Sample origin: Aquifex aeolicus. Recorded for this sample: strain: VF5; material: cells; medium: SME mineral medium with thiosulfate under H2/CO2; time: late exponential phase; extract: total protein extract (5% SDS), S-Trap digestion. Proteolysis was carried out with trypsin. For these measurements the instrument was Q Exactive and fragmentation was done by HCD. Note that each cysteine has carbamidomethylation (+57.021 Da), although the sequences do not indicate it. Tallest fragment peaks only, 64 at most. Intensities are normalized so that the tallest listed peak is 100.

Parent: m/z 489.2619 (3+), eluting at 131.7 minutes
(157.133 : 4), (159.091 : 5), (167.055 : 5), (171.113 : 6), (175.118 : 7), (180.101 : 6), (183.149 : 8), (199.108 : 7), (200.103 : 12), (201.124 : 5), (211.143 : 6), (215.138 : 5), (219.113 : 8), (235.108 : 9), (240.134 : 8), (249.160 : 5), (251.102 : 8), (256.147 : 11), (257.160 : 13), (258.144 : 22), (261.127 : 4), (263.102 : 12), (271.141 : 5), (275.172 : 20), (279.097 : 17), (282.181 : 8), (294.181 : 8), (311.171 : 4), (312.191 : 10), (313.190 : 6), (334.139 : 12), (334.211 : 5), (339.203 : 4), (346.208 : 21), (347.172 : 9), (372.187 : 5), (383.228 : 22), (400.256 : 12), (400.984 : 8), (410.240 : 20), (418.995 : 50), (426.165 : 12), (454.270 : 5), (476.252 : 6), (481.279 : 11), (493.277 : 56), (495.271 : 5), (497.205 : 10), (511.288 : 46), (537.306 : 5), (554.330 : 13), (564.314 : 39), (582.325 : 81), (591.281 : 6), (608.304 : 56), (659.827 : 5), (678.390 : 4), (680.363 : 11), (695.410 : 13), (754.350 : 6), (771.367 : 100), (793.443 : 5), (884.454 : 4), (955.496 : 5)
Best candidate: TPLAQAIYDFAQK
How sure: 99%
Precursor mass error: +1.8 ppm | Share of listed intensity explained: 78% | Bonds covered: 10 of 12 | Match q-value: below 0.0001 | Protein match: Phosphoribosylformylglycinamidine synthase subunit PurQ (purQ, O67190) | Position in protein: 66-78
Peaks accounted for: 171.113 [a2]; 183.149 [internal-PL-28]; 199.108 [b2]; 200.103 [internal-AQ]; 211.143 [internal-PL]; 219.113 [internal-FA]; 235.108 [internal-DF-28]; 251.102 [internal-YD-28]; 257.160 [y2-18]; 258.144 [y2-17]; 263.102 [internal-DF]; 271.141 [internal-AQA]; 275.172 [y2]; 279.097 [internal-YD]; 282.181 [internal-PLA]; 294.181 [b3-18]; 312.191 [b3]; 334.139 [internal-DFA]; 346.208 [y3]; 347.172 [internal-FAQ]; 383.228 [b4]; 410.240 [internal-PLAQ]; 426.165 [internal-YDF]; 476.252 [y4-17]; 481.279 [internal-PLAQA]; 493.277 [y4]; 497.205 [internal-YDFA]; 511.288 [b5]; 554.330 [a6]; 564.314 [b6-18]; 582.325 [b6]; 591.281 [y5-17]; 608.304 [y5]; 695.410 [b7]; 771.367 [y6]; 884.454 [y7]; 955.496 [y8]